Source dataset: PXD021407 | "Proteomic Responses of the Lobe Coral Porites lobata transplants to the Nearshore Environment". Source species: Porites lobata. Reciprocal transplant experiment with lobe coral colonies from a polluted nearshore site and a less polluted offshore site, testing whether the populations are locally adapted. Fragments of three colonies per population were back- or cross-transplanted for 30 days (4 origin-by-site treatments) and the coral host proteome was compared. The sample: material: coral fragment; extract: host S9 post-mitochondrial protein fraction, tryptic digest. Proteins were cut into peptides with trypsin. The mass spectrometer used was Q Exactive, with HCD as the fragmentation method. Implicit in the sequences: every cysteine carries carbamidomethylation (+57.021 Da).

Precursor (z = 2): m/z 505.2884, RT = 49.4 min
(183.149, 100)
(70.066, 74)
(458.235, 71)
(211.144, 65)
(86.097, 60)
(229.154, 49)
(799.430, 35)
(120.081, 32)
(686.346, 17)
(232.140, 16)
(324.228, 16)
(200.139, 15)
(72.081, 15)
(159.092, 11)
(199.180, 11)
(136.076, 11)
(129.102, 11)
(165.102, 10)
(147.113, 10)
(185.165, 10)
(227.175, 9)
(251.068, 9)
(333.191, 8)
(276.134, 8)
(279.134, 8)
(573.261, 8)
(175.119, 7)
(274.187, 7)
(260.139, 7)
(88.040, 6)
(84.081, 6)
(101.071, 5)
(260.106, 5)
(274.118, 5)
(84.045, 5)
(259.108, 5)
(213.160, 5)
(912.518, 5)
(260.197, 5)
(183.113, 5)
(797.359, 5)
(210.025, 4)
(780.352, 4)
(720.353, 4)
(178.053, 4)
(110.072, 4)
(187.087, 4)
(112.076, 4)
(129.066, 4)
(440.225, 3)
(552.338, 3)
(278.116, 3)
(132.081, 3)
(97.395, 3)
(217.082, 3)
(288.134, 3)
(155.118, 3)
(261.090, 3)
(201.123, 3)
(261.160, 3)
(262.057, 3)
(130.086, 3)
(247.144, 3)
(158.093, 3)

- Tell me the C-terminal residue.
  R, arginine.

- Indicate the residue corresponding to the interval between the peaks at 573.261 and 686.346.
  A gap of 113.085 fits leucine or isoleucine (L/I), residue mass 113.084.

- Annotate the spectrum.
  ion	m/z
y1 +R	175.119
y2 +G	232.140
y4 +PE	458.235
y5 +D	573.261
y6 +L	686.346
y7 +I	799.430
y8 +I	912.518
b2 +PI	211.144
b3 +I	324.228
b5 +LD	552.338
y1-NH3	158.093
y4-H2O	440.225
a2	183.149
int II-CO	199.180
int II	227.175
immonium P	70.066
immonium E-H2O	84.045
immonium L/I	86.097
immonium D	88.040

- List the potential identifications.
  PIILDPEGR, probability 99%

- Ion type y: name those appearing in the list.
  y1, y2, y4, y5, y6, y7 and y8.

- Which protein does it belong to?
  phosphoglycerate mutase (2,3-diphosphoglycerate-independent) (PLOB_00025406, A0ABN8NUB7), residues 245 to 253.

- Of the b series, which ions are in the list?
  b2, b3 and b5.